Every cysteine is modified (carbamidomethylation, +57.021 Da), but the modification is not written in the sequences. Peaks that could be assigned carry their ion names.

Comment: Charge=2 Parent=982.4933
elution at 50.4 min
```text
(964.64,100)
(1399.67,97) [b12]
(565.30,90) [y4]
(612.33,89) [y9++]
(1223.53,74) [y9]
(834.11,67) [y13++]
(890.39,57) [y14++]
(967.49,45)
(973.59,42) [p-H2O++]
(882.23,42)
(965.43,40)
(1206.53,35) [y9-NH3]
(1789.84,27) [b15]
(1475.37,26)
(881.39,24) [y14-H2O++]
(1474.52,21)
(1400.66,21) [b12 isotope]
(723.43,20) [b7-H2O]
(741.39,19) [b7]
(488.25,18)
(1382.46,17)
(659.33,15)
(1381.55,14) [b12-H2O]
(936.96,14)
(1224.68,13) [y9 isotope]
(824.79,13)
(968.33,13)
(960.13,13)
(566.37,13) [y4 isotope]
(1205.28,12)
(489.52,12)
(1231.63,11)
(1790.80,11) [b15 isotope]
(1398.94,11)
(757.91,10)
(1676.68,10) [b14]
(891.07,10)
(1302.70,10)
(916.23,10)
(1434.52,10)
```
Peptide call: SPISQLDCLNRDNYIR (prob. 90%)
Modifications: only the fixed ones | Molecular formula: C82H134N26O28S | Calculated mass: 1962.9582 Da | Matched intensity: 60% | Cleavages seen: 6 of 15 | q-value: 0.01 | Organism: Homo sapiens | Measured neutral mass: 1962.972 Da | Residues the ladder does not order: S1-P2, S4-D7, C8-D12, N13-Y14

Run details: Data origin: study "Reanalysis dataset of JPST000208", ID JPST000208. The origin of the sample is Homo sapiens. The sample: material: cultured cells; health: colorectal cancer; mixed cell lines: SW480 (non-metastatic) and SW620 (metastatic). The peptides come from proteins digested with trypsin. Data acquired on LTQ Orbitrap Velos. Fragment masses are of low resolution, good to about 0.5 m/z.